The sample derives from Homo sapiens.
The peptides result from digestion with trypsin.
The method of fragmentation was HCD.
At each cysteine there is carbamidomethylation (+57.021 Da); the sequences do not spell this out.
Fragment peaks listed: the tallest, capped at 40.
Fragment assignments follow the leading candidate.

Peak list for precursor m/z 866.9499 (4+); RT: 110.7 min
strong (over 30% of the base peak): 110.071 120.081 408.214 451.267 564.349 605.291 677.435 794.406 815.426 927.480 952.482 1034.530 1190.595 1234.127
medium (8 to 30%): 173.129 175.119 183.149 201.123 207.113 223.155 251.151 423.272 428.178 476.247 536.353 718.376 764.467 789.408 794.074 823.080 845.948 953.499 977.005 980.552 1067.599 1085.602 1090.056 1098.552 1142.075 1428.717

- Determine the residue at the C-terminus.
  R (arginine).

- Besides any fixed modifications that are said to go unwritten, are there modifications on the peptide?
  No, there is none to report.

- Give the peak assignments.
  175.12 (y1 +R) | 476.25 (y4 +ATE) | 605.29 (y5 +E) | 718.38 (y6 +I) | 815.43 (y7 +P) | 408.21 (y7(2+)) | 952.48 (y8 +H) | 789.41 (y14(2+)) | 845.95 (y15(2+) +L) | 927.48 (y16(2+) +Y) | 977.01 (y17(2+) +V) | 1034.53 (y18(2+) +D) | 1098.55 (y19(2+) +Q) | 1142.08 (y20(2+) +S) | 1190.60 (y21(2+) +P) | 794.07 (y21(3+)) | 1234.13 (y22(2+) +S) | 823.08 (y22(3+)) | 201.12 (b2 +SL) | 451.27 (b4 +LH) | 564.35 (b5 +L) | 677.44 (b6 +L) | 764.47 (b7 +S) | 1085.60 (b10 +SFS) | 980.55 (b9-H2O) | 1067.60 (b10-H2O) | 173.13 (a2) | 423.27 (a4) | 536.35 (a5) | 223.16 (internal-LH-CO) | 251.15 (internal-LH) | 428.18 (internal-PSQD) | 110.07 (Imm-H) | 120.08 (Imm-F) | 794.41 (y21(3+) isotope)

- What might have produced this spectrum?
  SLLHLLSSFSPSQDVYLGRPSLDHPIEATER (confident, 99%)

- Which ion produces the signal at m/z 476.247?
  m/z 476.247 = y4; the last 4 residues (ATER), charge 1+.

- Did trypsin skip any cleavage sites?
  None were missed.

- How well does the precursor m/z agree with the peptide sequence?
  The mass error is -0.9 ppm, as the calculated m/z is 866.9507.

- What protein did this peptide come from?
  Beta-1,3-N-acetylglucosaminyltransferase radical fringe (RFNG, Q9Y644), residues 155 to 185.